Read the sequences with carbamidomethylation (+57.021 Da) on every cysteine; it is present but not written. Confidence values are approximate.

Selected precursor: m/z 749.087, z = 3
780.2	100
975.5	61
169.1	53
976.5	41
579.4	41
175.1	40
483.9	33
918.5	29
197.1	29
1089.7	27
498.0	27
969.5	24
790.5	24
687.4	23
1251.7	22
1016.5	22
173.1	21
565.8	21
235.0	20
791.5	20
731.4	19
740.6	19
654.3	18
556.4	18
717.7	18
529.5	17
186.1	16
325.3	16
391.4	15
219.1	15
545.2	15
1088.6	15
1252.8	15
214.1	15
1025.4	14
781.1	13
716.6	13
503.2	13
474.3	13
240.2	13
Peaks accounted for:
mz,ion
175.1,y1
503.2,y4
790.5,y7
918.5,y9
975.5,y10
1088.6,y11
545.2,y11²⁺
1251.7,y12
731.4,y14²⁺
780.2,y15²⁺
1025.4,y19²⁺
197.1,b2
325.3,b3
687.4,b6
498.0,b9²⁺
579.4,b10²⁺
556.4,y5-H2O
169.1,a2
1016.5,y19-NH3²⁺ or y19-H2O²⁺
976.5,y10 M+1
1252.8,y12 M+1
Putative peptide: PVQKPHPPIYIGGASEATVKR
P(correct): 0.99
PTMs: none
Molecular formula: C102H165N29O28
Matched intensity: 64%
Cleavages seen: 11 of 20
Measured neutral mass: 2244.239 Da
Order not shown by the fragments: P1-V2, K4-H6, P8-I9, G13-A14, S15-A17, T18-K20

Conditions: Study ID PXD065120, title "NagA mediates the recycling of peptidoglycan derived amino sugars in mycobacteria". organism=Mycolicibacterium smegmatis. Recorded for this sample: material: whole cells; medium: Middlebrook 7H9; time: mid-exponential phase (OD600 0.8); genotype: nagA deletion mutant. Protease used: trypsin. The peptides were measured on Orbitrap Fusion. The fragment scans are low resolution (about ±0.5 m/z).